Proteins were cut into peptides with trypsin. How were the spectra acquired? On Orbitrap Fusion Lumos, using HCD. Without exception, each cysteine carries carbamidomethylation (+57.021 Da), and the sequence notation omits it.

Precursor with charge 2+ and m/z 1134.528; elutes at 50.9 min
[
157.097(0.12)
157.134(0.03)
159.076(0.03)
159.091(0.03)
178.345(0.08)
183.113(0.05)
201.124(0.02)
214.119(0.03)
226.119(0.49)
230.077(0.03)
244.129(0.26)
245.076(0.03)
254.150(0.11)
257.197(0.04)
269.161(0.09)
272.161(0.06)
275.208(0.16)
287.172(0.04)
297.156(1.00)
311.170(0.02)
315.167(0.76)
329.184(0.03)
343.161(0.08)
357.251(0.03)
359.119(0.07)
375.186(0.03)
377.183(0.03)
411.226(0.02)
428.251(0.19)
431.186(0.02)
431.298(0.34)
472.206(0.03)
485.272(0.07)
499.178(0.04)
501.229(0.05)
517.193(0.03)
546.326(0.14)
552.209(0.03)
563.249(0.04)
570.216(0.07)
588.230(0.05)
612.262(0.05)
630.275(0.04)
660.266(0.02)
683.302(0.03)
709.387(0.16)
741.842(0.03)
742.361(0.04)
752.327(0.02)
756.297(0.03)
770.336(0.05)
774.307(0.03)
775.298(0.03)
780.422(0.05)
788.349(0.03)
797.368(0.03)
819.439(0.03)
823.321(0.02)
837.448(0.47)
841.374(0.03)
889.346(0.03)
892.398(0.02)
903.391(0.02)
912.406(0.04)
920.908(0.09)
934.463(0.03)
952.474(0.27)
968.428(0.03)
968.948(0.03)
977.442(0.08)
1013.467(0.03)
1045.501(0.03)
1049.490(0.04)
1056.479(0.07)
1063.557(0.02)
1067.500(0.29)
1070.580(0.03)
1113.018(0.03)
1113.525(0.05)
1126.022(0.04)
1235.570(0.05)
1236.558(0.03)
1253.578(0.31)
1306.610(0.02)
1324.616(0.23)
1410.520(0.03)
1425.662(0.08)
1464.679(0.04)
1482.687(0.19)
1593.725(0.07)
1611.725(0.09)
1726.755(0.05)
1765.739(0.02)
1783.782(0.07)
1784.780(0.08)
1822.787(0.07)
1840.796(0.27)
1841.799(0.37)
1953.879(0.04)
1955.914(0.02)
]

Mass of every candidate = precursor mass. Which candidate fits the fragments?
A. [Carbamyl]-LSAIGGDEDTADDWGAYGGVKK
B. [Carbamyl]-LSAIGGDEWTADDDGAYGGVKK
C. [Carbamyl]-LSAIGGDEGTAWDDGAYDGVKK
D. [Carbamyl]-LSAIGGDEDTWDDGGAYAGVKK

Final answer: C, [Carbamyl]-LSAIGGDEGTAWDDGAYDGVKK. Matched b and y ions by option: 18 for A, 18 for B, 27 for C and 18 for D.

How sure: 90%
Matched peaks: 297.156 b(3)-H2O | 315.167 b(3) | 226.119 b(2)-H2O | 837.448 y(8) | 1841.799 y(18) 13C | 431.298 y(4) | 1253.578 y(11) | 1067.500 y(10) | 952.474 y(9) | 1840.796 y(18) | 244.129 b(2) | 1324.616 y(12) | 1482.687 y(14) | 428.251 b(4) | 709.387 y(6) | 275.208 y(2) | 546.326 y(5) | 157.097 b(1) | 254.150 SAI-H2O internal | 1611.725 y(15) | 920.908 y(18)²⁺ | 1784.780 y(17) 13C | 1425.662 y(13) | 977.442 y(19)²⁺ | 343.161 IGGD internal | 359.119 GGDE internal | 485.272 b(5) | 1783.782 y(17) | 1822.787 y(18)-H2O | 1056.479 y(21)²⁺ | 1593.725 y(15)-H2O | 272.161 SAI internal | 780.422 y(7) | 1726.755 y(16) | 1235.570 y(11)-H2O | 287.172 a(3) | 1049.490 y(10)-H2O | 1464.679 y(14)-H2O | 1953.879 y(19) | 257.197 y(2)-H2O | 1236.558 y(11)-NH3 | 329.184 SAIG internal | 357.251 y(3)-NH3 | 819.439 y(8)-H2O | 230.077 GGD internal | 159.076 SA internal | 159.091 imm. W | 797.368 y(15)-H2O²⁺ | 245.076 DE internal | 934.463 y(9)-H2O | 741.842 y(14)²⁺ | 1306.610 y(12)-H2O | 892.398 y(17)²⁺